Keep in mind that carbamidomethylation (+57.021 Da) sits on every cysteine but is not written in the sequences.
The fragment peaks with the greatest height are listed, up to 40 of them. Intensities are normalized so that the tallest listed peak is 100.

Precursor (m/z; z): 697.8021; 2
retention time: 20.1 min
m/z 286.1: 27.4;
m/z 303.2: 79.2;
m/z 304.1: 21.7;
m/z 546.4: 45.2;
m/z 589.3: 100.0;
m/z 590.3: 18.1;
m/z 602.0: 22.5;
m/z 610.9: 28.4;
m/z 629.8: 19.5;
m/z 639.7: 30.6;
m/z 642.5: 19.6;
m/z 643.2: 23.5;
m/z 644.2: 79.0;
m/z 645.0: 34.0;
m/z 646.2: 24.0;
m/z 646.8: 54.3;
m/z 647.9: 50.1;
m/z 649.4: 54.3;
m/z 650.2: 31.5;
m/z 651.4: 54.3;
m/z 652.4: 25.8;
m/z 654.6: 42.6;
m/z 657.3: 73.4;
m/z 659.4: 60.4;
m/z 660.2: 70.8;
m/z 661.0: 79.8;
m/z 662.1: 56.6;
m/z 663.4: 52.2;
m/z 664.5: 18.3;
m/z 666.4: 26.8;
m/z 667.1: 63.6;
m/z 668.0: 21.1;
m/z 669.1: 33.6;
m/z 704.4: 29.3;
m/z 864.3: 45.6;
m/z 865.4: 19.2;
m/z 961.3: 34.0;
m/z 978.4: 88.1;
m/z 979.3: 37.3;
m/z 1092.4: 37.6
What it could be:
1) SSEINCDGNDKR (99%)
Elemental formula: C52H87N19O24S
Calculated monoisotopic mass: 1393.5892 Da
Cleavages seen: 6 of 11
Protein's organism: Trypanosoma cruzi
Order not fixed by the main ion series: S1-E3, G8-D10, K11-R12
Interpreted peaks:
286.1,b3-H2O
303.2,y2
304.1,b3
546.4,y9++
589.3,y5
590.3,y5 isotope
610.9,y10++ or b11++
704.4,y6
864.3,y7
865.4,y7 isotope
978.4,y8
979.3,y8 isotope
1092.4,b10

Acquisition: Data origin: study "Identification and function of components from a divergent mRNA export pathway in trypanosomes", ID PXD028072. This sample is of Trypanosoma cruzi Dm28c origin. Sample conditions: strain: Dm28c; genotype: wild type. Proteolytic enzyme: trypsin. These spectra were measured on LTQ Orbitrap XL ETD. Fragments were measured at unit resolution, so match them within 0.5 m/z.